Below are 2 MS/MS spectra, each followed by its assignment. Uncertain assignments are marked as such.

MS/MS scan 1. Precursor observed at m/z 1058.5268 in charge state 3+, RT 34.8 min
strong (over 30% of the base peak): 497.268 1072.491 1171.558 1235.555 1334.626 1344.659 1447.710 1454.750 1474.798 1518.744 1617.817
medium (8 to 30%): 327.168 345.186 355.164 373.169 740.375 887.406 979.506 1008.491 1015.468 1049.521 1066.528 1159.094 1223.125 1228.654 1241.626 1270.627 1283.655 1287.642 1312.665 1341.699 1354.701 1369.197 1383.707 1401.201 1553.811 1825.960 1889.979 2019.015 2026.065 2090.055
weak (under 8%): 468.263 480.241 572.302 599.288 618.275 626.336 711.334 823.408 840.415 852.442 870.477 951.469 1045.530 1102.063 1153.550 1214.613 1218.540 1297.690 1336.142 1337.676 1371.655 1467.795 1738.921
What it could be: {"ESGVINEQNLAESK[+57.0215]VALVYGQM[+15.9949]NEPPGAR": "45%", "ESGVINEQNIAESK[+57.0215]VALVYGQM[+15.9949]NEPPGAR": "45%"}
I/L variants: identical fragment masses.
Peak identities for the leading candidate: y6 (626.336), y7 (740.375), y8 (887.406), y9 (1015.468), y10 (1072.491), y11 (1235.555), y11^2 (618.275), y12 (1334.626), y13 (1447.710), y14 (1518.744), y15 (1617.817), y17 (1889.979), y18 (2019.015), y19 (2090.055), y19^2 (1045.530), y20^2 (1102.063), y21^2 (1159.094), y22^2 (1223.125), y23^2 (1287.642), y24^2 (1344.659), y25^2 (1401.201), b4 (373.169), b13 (1371.655), y8-64 (823.408), y9-64 (951.469), y10-64 (1008.491), y11-64 (1171.558), y11-17 (1218.540), y12-64 (1270.627), y13-64 (1383.707), y14-64 (1454.750), y15-64 (1553.811), y17-64 (1825.960), y22-17^2 (1214.613), y24-64^2 (1312.665), y24-17^2 (1336.142), b4-18 (355.164), b7-18 (711.334), b10-18 (1066.528)

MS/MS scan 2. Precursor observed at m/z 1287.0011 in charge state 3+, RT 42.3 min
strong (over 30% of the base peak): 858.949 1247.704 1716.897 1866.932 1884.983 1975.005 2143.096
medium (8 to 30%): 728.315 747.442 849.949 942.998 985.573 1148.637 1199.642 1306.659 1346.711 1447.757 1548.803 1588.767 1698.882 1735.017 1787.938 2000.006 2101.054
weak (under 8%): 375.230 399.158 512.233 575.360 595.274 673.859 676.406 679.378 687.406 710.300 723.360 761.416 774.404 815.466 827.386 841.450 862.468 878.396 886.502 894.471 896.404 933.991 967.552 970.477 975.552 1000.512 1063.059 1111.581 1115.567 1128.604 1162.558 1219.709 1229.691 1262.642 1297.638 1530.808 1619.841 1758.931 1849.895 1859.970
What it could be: {"KGSITSIQAVYVPADDLTDPAPATTFAH[+15.9949]LDATTVLSR": "90%"}
Share of listed intensity explained: 85% | Taxon: Arabidopsis thaliana
Peak identities: y6 (676.406), y7 (747.442), y8 (862.468), y9 (975.552), y10 (1128.604), y11 (1199.642), y12 (1346.711), y12^2 (673.859), y13 (1447.757), y14 (1548.803), y15 (1619.841), y16 (1716.897), y16^2 (858.949), y17 (1787.938), y17^2 (894.471), y18 (1884.983), y18^2 (942.998), y19 (2000.006), y19^2 (1000.512), y20 (2101.054), y25^2 (1306.659), b7 (687.406), b8 (815.466), b9 (886.502), b10 (985.573), b11 (1148.637), b12 (1247.704), b15 (1530.808), b17 (1758.931), b18 (1859.970), b19 (1975.005), b21 (2143.096), y10-17 (1111.581), y16-18 (1698.882), y16-18^2 (849.949), y18-18^2 (933.991), y25-18^2 (1297.638), b10-18 (967.552), b12-18 (1229.691), b21-18^2 (1063.059), a12 (1219.709), int. PADDL (512.233)

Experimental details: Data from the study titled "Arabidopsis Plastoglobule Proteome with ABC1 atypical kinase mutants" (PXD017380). The sample was taken from Arabidopsis thaliana. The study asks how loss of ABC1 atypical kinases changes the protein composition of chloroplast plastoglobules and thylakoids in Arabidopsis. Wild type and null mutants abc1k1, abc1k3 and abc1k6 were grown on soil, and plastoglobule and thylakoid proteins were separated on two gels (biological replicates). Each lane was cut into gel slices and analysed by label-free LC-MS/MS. Digestion: trypsin. MS/MS acquired on Q Exactive.